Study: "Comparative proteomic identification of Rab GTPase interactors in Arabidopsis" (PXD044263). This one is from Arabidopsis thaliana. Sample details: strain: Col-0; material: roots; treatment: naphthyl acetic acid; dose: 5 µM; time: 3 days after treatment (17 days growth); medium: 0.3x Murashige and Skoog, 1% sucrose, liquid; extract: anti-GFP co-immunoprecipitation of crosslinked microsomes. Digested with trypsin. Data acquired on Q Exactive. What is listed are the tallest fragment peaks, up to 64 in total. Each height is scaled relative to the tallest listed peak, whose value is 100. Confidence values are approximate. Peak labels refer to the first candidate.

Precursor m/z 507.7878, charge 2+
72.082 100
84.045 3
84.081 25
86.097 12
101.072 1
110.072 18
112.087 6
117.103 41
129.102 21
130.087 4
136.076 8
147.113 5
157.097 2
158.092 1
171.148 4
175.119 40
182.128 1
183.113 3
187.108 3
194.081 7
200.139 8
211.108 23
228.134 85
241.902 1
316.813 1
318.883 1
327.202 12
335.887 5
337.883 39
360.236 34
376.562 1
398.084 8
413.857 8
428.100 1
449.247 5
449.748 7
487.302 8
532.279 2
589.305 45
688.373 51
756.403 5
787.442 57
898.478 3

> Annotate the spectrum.
y1 at 175.12 | y3 at 360.24 | y5 at 532.28 | y6 at 589.31 | y7 at 688.37 | y8 at 787.44 | b2 at 228.13 | b3 at 327.20 | y1-NH3 at 158.09 | y9-NH3 at 898.48 | y9-H2O^2 at 449.25 | b2-NH3 at 211.11 | a2 at 200.14 | int. VG-CO at 129.10 | int. VG at 157.10 | immonium V at 72.08 | immonium Q-NH3 at 84.05 | immonium K-NH3 at 84.08 | immonium Q at 101.07 | immonium R-NH3 at 112.09

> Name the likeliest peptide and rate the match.
VQVVGGDGKR
Match confidence: 0.99

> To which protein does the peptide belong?
At1g07750/F24B9_13 (At1g07750, Q9LQQ3), residues 258 to 267.